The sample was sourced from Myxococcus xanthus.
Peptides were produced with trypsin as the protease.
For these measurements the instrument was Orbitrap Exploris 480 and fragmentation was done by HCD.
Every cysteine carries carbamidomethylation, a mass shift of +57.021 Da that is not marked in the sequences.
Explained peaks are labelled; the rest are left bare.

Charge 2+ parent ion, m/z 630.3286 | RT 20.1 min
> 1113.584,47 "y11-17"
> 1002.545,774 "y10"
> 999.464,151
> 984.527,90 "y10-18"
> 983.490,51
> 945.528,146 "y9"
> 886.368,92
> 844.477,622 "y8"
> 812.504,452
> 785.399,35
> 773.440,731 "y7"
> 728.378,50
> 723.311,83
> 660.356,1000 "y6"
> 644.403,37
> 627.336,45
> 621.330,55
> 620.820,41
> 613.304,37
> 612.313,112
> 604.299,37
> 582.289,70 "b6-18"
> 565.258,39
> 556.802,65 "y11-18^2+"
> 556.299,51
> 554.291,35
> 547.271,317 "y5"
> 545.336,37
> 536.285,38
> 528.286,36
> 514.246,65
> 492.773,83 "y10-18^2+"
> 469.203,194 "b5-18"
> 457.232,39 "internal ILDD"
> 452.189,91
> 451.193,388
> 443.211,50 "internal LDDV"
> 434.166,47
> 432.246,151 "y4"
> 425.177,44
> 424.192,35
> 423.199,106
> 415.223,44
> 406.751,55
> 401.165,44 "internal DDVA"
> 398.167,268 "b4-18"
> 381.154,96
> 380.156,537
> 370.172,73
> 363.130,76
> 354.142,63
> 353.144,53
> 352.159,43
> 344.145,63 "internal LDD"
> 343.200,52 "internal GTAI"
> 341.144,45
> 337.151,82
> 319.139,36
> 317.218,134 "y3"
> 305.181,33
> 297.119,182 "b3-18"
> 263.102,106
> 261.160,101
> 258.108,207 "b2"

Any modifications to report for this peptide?
None to report.

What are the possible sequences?
EQGTAILDDVAK
Posterior probability: 99%